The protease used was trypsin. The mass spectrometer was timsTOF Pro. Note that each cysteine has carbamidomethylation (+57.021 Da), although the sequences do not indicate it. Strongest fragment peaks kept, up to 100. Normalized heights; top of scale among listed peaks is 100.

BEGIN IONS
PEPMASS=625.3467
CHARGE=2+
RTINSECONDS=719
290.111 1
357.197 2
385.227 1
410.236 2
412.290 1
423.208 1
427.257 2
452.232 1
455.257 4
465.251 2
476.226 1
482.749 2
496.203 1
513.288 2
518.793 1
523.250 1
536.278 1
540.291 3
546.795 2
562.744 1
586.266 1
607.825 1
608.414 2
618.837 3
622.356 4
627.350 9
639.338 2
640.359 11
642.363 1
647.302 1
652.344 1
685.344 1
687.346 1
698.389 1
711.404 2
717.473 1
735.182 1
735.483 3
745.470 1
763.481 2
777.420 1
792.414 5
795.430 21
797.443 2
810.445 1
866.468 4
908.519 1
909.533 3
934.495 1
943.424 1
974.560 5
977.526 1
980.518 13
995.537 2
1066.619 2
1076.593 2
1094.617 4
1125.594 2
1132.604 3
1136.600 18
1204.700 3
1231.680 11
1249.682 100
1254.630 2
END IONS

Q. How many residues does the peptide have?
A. 12 residues.

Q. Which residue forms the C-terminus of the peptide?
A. Histidine, i.e. H.

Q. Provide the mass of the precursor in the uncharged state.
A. The value is 1248.679 Da, the product of (m/z − 1.00728) and 2.

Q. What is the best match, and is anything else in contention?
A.
1) IGVNAPKEVSVH: confident

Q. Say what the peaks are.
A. b5 at 455.257 | y10++ at 540.291 | PKEVSV internal at 640.359 | y6 at 698.389 | y7-H2O at 777.420 | b8-NH3 at 792.414 | y7 at 795.430 | y8 at 866.468 | b9 at 908.519 | b10-H2O at 977.526 | y9 at 980.518 | b10 at 995.537 | a11 at 1066.619 | b11-H2O at 1076.593 | b11 at 1094.617 | y11 at 1136.600 | precursor at 1249.682

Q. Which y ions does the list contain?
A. y6, y7, y8, y9, y10 and y11.

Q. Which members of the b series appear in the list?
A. b5, b9, b10 and b11.

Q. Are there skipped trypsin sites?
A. It contains 1, located after K7.

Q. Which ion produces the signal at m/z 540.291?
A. The m/z 540.291 peak is y10++, meaning the last 10 residues (VNAPKEVSVH), charge 2+.